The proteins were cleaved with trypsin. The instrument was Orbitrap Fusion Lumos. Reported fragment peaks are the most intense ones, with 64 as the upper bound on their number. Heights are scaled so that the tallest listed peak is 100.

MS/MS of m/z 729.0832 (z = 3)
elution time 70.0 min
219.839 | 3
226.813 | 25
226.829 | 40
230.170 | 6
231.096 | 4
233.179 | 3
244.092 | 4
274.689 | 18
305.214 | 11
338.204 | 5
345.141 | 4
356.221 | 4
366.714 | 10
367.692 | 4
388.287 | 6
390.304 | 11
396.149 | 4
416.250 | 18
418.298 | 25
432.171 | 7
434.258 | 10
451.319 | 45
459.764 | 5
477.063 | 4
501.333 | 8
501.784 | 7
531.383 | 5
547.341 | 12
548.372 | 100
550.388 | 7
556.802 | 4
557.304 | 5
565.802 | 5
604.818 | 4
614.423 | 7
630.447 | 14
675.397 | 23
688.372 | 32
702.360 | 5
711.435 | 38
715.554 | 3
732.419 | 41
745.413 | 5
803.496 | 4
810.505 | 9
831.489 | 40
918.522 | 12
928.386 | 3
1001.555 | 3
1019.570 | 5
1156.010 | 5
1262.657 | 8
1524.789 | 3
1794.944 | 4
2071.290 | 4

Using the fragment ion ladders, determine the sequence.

The precursor, m/z 729.0832 with charge state 3+, has neutral mass 2184.228 Da.

y ladder (C-terminus first), start = water + proton (19.018):
y1 451.319: +432.301 = K(+304.21)
y2 548.372: +97.053 = P
y3 711.435: +163.063 = Y
y4 810.505: +99.070 = V
From the end of the y ladder to the whole peptide (MH+): 1374.73 = a gap of unknown composition

b ladder from the N-terminus, baseline proton = 1.007:
b1 434.258: +433.251 = E with the terminal +304.21
b2 547.341: +113.083 = L/I
b3 675.397: +128.056 = Q
b4 732.419: +57.022 = G
b5 831.489: +99.070 = V
b6 918.522: +87.033 = S
b7 1019.570: +101.048 = T
b9 1262.657: +243.087 = perhaps D + Q, or E + N, or G + W (order unknown)

The complement of y 810.505 lies 113.08 from b 1262.657: L/I

Reading, N- to C-terminus: (tmtpro)-ELQGVST<243.087>LVYPK(tmtpro) (unresolved stretches are given as masses). L is written for L/I.

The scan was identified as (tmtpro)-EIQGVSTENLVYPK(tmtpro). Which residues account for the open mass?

EN accounts for the 243.087 gap (calc. 243.086).
Peptide mass: 2184.229 Da (calculated).

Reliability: secure
Peak identities: 548.372 y_2 | 451.319 y_1 | 732.419 b_4 | 831.489 b_5 | 711.435 y_3 | 675.397 b_3 | 274.689 y_2 2+ | 547.341 b_2 | 918.522 b_6 | 305.214 intact tag | 434.258 b_1 | 810.505 y_4 | 1262.657 b_9 | 432.171 STEN internal | 1019.570 b_7 | 244.092 EN internal | 356.221 y_3 2+ | 345.141 TEN internal | 231.096 TE internal | 803.496 a_5 | 1001.555 b_7-H2O